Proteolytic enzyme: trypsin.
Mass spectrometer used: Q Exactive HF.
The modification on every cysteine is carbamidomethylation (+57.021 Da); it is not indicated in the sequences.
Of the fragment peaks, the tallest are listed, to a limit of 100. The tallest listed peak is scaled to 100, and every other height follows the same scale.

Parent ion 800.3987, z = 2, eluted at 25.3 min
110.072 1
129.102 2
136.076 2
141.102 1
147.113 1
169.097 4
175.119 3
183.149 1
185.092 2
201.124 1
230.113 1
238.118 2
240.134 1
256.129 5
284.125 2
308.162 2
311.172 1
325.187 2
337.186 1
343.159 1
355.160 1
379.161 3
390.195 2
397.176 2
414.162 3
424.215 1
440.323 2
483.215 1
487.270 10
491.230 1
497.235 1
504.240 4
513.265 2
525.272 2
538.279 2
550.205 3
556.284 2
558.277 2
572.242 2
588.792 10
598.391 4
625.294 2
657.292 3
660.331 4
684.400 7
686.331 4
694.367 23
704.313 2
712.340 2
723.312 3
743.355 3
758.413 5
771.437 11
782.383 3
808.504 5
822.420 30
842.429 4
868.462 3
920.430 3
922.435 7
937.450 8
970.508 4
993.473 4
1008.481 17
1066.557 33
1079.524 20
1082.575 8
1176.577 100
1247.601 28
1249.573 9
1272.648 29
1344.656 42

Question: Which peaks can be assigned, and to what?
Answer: 141.102 [a2], 169.097 [b2], 175.119 [y1], 185.092 [int SP], 238.118 [b3-H2O], 240.134 [int APA], 256.129 [b3], 311.172 [int APAA], 337.186 [int PAPA], 355.160 [int PAAD], 424.215 [b5], 483.215 [int PAADQ], 588.792 [y11++], 694.367 [y6], 743.355 [y15-NH3++], 822.420 [y7], 920.430 [y8-NH3], 937.450 [y8], 1008.481 [y9], 1079.524 [y10], 1176.577 [y11], 1247.601 [y12], 1344.656 [y13]

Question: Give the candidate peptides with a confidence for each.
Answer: PASPAPAADQPGFFAR
Posterior probability: 99%

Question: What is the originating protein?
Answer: Prostaglandin E synthase 2 (PPAR00522_LOCUS386, A0A7S0Y748, Polytomella parva), residues 182 to 197.

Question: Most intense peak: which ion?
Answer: The signal at m/z 1176.577 corresponds to y11, namely the last 11 residues (PAADQPGFFAR), charge 1+.

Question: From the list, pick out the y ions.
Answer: y1, y6, y7, y8, y9, y10, y11, y12 and y13.